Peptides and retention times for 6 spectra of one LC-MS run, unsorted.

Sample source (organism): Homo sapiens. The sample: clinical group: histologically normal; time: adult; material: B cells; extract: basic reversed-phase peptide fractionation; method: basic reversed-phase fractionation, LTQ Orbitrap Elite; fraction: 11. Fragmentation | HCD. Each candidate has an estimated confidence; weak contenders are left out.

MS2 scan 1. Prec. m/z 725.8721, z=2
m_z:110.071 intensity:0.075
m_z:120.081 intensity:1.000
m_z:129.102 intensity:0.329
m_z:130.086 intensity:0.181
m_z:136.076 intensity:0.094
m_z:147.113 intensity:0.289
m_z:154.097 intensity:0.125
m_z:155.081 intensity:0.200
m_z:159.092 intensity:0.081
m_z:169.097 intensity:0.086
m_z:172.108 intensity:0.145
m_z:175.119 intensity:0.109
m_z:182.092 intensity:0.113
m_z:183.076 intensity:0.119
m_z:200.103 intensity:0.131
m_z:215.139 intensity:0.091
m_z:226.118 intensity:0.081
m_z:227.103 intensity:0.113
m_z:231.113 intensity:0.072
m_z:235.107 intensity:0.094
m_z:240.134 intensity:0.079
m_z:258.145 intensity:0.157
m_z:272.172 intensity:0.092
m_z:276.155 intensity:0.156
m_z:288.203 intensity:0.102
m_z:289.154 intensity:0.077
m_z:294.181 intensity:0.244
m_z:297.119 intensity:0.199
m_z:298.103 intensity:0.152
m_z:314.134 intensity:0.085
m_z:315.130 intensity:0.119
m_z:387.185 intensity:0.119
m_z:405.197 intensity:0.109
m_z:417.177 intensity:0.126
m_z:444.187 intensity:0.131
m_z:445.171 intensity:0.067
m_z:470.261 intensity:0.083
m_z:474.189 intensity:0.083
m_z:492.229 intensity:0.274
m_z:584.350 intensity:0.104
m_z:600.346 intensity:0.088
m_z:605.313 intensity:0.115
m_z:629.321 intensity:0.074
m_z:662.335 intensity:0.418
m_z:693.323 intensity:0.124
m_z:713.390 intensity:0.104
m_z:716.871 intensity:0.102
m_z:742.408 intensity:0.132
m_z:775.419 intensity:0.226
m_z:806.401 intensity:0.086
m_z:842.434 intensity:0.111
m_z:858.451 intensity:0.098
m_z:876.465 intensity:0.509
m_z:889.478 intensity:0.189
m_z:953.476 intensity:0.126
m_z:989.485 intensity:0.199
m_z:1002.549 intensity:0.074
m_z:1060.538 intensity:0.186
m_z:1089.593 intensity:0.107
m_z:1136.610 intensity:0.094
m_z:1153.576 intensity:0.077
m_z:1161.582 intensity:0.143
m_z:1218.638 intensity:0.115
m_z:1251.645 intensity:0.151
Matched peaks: y1 +K at 147.11; y2 +E at 276.16; y3 +E at 405.20; y4 +S at 492.23; y5 +L at 605.31; y6 +G at 662.34; y7 +L at 775.42; y8 +T at 876.47; y10 +FI at 1136.61; y11 +D at 1251.65; b2 +QA at 200.10; b3 +D at 315.13; y1-18 at 129.10; y1-17 at 130.09; y2-18 at 258.15; y3-18 at 387.19; y8-18 at 858.45; b2-18 at 182.09; b2-17 at 183.08; b3-18 at 297.12; b3-17 at 298.10; b4-18 at 444.19; b4-17 at 445.17; a2 at 172.11; precursor-18^2+ at 716.87; int IT at 215.14; F immonium at 120.08
Best hit: QADFITLGLSEEK (prob. 0.99)
RT: 68.0 min

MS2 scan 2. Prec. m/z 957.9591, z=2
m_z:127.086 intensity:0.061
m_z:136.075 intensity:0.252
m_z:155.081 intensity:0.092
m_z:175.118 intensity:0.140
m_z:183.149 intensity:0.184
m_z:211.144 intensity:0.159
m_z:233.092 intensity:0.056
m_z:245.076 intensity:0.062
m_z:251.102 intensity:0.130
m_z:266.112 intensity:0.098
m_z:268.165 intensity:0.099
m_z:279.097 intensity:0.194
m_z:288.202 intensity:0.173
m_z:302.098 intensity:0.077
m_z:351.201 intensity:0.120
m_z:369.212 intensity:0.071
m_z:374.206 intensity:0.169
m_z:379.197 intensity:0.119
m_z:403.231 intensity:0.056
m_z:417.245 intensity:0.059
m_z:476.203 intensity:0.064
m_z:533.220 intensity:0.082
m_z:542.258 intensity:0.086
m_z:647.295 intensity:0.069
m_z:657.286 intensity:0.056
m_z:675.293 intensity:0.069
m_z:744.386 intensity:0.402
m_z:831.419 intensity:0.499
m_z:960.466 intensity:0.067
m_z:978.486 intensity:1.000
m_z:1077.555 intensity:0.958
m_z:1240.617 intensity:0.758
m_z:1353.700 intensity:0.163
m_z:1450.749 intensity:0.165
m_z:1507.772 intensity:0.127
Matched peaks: y1 +R at 175.12; y2 +L at 288.20; y3 +E at 417.25; y6 +PTE at 744.39; y7 +S at 831.42; y8 +F at 978.49; y9 +V at 1077.56; y10 +Y at 1240.62; y11 +L at 1353.70; y12 +P at 1450.75; y13 +G at 1507.77; b2 +YD at 279.10; b6 at 675.29; b6-18 at 657.29; a2 at 251.10; int GP-28 at 127.09; int GP at 155.08; int PL-28 at 183.15; int PL at 211.14; int DE at 245.08; int GPL at 268.17; int DEG at 302.10; int PLY at 374.21; Y immonium at 136.08
Best hit: YDEGPLYVFSPTEELR (prob. 0.99)
RT: 78.9 min

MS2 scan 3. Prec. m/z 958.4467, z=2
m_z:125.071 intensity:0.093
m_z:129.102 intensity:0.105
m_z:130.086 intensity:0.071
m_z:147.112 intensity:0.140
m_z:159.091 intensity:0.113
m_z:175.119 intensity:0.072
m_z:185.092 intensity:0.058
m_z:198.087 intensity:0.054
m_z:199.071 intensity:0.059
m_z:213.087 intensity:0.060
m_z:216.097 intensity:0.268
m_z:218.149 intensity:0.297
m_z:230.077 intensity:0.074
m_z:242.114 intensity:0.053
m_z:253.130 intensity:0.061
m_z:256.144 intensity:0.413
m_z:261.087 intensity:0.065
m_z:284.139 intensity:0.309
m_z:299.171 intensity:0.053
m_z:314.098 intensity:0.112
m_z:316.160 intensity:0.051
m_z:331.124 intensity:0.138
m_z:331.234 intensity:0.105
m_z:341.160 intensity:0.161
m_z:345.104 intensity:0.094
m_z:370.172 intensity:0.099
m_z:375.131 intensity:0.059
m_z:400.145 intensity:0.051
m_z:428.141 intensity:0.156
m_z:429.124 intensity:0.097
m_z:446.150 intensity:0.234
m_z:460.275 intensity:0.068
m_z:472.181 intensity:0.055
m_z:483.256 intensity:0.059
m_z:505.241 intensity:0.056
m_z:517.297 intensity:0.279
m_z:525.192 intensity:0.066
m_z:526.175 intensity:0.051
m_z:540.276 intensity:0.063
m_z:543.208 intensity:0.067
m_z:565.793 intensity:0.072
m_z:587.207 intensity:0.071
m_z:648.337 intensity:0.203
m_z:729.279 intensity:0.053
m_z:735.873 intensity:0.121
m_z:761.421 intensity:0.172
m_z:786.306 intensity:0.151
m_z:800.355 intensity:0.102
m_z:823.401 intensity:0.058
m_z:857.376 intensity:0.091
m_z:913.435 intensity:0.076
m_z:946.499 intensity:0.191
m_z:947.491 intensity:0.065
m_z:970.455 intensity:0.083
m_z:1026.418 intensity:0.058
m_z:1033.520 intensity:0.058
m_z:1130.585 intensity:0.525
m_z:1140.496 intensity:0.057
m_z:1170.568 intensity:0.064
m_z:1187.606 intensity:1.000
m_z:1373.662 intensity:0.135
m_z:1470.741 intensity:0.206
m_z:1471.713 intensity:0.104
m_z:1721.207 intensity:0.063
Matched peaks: y1 +K at 147.11; y2 +A at 218.15; y3 +I at 331.23; y4 +E at 460.28; y5 +G at 517.30; y6 +M at 648.34; y7 +L at 761.42; y9 +GQ at 946.50; y11 +PS at 1130.59; y11^2+ at 565.79; y12 +G at 1187.61; y14 +PW at 1470.74; y14^2+ at 735.87; b2 +TN at 216.10; b3 +D at 331.12; b4 +D at 446.15; b5 +P at 543.21; b6 +W at 729.28; b7 +G at 786.31; y1-18 at 129.10; y1-17 at 130.09; b2-18 at 198.09; b2-17 at 199.07; b3-17 at 314.10; b4-18 at 428.14; b4-17 at 429.12; b5-18 at 525.19; b5-17 at 526.18; int PS at 185.09; int DP at 213.09; int ND at 230.08; int GPS at 242.11; int PW-28 at 256.14; int PW at 284.14; int GQL at 299.17; int PWG at 341.16; int NDD at 345.10; int PSGQ at 370.17; int PSGQL at 483.26; W immonium at 159.09
Best hit: TNDDPWGPSGQLMGEIAK (prob. 0.99)
RT: 72.8 min

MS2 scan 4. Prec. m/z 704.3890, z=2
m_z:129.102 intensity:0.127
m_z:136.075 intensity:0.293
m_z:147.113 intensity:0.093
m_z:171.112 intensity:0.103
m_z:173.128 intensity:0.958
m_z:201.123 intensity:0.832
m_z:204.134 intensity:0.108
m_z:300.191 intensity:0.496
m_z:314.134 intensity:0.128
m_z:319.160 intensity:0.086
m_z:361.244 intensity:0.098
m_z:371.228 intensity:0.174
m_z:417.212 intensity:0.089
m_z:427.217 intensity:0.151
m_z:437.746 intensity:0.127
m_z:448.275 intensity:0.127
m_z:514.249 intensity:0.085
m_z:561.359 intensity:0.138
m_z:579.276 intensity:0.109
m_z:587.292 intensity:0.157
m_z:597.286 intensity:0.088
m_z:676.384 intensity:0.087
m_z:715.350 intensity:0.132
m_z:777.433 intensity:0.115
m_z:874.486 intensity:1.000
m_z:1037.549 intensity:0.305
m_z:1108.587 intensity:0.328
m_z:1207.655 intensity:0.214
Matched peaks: y1 +K at 147.11; y3 +TI at 361.24; y4 +S at 448.28; y5 +L at 561.36; y6 +D at 676.38; y7 +T at 777.43; y8 +P at 874.49; y8^2+ at 437.75; y9 +Y at 1037.55; y10 +A at 1108.59; y11 +V at 1207.66; b2 +TV at 201.12; b3 +V at 300.19; b4 +A at 371.23; y1-18 at 129.10; a2 at 173.13; int VA at 171.11; int PTD at 314.13; int PTDL at 427.22; int PTDLS at 514.25; Y immonium at 136.08
Best hit: TVVAYPTDLSTIK (prob. 0.99)
RT: 56.2 min

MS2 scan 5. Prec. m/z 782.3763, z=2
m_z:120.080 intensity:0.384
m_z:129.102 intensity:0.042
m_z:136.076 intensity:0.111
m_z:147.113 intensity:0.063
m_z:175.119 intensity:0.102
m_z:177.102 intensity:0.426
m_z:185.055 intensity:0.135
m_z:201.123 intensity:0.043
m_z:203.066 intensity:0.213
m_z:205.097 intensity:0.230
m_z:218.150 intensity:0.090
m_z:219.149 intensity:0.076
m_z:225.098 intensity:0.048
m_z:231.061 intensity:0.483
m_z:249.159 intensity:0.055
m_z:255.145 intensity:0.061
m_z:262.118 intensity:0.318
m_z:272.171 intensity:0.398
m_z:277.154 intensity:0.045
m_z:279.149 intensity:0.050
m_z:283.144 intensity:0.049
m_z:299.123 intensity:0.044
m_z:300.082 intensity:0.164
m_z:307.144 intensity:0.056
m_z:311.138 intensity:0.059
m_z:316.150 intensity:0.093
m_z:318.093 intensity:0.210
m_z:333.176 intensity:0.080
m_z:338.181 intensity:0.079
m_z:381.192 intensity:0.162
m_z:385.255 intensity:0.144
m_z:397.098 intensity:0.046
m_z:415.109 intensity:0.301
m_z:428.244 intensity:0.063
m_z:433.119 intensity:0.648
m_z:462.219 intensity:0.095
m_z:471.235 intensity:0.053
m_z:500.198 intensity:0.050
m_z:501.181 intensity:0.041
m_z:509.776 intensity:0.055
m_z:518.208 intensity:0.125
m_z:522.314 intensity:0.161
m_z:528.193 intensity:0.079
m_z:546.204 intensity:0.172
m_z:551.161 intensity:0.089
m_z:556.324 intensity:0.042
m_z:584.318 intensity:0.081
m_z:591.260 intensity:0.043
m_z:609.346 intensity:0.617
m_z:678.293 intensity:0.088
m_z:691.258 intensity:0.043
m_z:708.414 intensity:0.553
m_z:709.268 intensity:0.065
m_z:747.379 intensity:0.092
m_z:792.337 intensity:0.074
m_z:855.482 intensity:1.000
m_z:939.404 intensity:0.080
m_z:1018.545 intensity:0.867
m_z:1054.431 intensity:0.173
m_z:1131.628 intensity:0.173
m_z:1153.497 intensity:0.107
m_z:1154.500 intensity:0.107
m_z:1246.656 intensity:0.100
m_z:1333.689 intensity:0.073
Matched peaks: y1 +R at 175.12; y2 +P at 272.17; y3 +L at 385.26; y4 +H at 522.31; y5 +S at 609.35; y6 +V at 708.41; y7 +F at 855.48; y7^2+ at 428.24; y8 +Y at 1018.55; y8^2+ at 509.78; y9 +L at 1131.63; y10 +D at 1246.66; y11 +S at 1333.69; b2 +DD at 231.06; b3 +S at 318.09; b4 +D at 433.12; b5 +L at 546.20; b6 +Y at 709.27; y2-17 at 255.15; b3-18 at 300.08; b4-18 at 415.11; b5-18 at 528.19; b6-18 at 691.26; a2 at 203.07; a5 at 518.21; int SH at 225.10; int LY-28 at 249.16; int LY at 277.15; int YF-28 at 283.14; int YF at 311.14; int SDL at 316.15; int SHL at 338.18; int FVSH at 471.24; F immonium at 120.08; Y immonium at 136.08
Best hit: DDSDLYFVSHLPR (prob. 0.99)
RT: 69.3 min

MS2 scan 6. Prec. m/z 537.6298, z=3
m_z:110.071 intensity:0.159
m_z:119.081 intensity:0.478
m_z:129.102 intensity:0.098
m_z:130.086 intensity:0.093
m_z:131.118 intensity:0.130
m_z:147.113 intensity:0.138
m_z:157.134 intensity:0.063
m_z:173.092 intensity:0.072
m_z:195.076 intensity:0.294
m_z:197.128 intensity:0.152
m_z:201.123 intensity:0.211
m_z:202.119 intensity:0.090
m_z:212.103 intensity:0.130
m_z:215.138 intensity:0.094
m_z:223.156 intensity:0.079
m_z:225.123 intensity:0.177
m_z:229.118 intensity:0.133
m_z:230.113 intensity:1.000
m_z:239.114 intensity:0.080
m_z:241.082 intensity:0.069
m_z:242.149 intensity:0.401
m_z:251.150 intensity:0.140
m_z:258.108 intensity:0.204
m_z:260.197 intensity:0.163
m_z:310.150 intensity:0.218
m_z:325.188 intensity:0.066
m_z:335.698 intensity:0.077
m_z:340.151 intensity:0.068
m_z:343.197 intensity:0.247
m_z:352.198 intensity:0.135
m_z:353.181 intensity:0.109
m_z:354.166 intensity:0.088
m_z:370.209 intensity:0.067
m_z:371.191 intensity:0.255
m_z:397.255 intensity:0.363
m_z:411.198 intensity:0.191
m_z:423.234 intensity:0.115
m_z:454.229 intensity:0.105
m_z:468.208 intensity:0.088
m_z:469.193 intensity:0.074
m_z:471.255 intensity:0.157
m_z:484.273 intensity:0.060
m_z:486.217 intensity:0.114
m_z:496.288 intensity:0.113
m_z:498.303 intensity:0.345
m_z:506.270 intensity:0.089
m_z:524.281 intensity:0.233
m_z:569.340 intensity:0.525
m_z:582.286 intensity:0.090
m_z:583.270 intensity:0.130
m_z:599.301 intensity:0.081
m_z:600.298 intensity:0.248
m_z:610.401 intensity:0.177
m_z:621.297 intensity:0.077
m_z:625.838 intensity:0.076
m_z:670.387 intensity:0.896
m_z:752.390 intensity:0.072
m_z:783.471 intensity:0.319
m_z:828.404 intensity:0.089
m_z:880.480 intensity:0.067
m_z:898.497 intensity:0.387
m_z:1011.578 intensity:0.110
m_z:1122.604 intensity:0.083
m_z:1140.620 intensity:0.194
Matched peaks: y1 +K at 147.11; y2 +L at 260.20; y3 +H at 397.26; y4 +T at 498.30; y5 +A at 569.34; y6 +T at 670.39; y6^2+ at 335.70; y7 +L at 783.47; y8 +D at 898.50; y9 +L at 1011.58; y10 +E at 1140.62; b2 +TQ at 230.11; b3 +L at 343.20; b4 +Q at 471.26; b5 +E at 600.30; b7 +LD at 828.40; y1-18 at 129.10; y1-17 at 130.09; y8-18 at 880.48; y10-18 at 1122.60; y11-18^2+ at 625.84; b2-18 at 212.10; b3-18 at 325.19; b4-17 at 454.23; b5-18 at 582.29; b5-17 at 583.27; a2 at 202.12; int TA at 173.09; int LT-18 at 197.13; int LD-28 at 201.12; int LT at 215.14; int HL-28 at 223.16; int LD at 229.12; int TH at 239.11; int QL at 242.15; int HL at 251.15; int QE at 258.11; int ATH at 310.15; int THL at 352.20; int LQE-18 at 353.18; int QLQ at 370.21; int LQE at 371.19; int TATH at 411.20; int ATHL at 423.23; int LQEL at 484.27; int QELD at 486.22; H immonium at 110.07
Best hit: TQLQELDLTATHLK (prob. 0.99)
RT: 56.3 min